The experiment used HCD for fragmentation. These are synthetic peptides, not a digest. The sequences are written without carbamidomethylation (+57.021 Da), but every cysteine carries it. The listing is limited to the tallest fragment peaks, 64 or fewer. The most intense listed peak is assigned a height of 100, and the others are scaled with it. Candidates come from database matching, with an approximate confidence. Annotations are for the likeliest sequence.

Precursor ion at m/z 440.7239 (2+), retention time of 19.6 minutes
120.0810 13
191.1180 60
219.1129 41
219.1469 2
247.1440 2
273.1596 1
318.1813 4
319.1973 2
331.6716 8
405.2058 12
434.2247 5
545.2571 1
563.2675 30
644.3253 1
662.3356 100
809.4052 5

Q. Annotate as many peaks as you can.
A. 319.1973 y3 +TAK; 434.2247 y4 +D; 563.2675 y5 +E; 662.3356 y6 +V; 331.6716 y6(2+); 809.4052 y7 +F; 405.2058 y7(2+); 219.1129 b2 +AF; 318.1813 b3 +V; 545.2571 y5-18; 644.3253 y6-18; 191.1180 a2; 247.1440 FV internal; 120.0810 Imm-F

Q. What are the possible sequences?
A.
#1 AFVEDTAK | near certain

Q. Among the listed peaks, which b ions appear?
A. b2 and b3.

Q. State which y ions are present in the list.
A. y3, y4, y5, y6 and y7.

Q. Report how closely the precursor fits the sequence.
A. Against the calculated m/z of 440.7242, the error is -0.6 ppm.

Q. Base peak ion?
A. The annotation at m/z 662.3356 is y6, which stands for the last 6 residues (VEDTAK), charge 1+.